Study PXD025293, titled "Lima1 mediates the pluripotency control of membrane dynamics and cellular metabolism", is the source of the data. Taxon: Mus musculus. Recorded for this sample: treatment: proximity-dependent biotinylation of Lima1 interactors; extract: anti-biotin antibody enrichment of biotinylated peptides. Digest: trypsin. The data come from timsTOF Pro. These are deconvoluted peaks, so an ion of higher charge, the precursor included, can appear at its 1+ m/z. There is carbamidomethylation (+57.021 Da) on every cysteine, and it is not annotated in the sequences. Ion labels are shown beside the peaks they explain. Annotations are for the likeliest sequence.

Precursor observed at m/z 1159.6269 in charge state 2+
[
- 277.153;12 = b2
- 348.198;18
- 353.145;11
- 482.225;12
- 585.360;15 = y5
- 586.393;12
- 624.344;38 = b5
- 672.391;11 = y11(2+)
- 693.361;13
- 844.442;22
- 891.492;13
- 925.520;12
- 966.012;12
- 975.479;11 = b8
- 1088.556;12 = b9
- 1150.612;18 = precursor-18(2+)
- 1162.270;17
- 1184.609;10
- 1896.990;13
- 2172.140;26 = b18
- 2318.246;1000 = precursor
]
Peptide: YLLYATSYLLFKPCPEVIK (0.90)
PTMs: only the fixed ones; Molecular formula: C113H172N22O28S; Explained intensity: 87%; Backbone bonds with an ion: 6 of 18; Precursor neutral mass: 2317.239 Da; Residues whose order the peaks leave open: Y1-L2, L3-A5, T6-Y8, L10-C14, P15-I18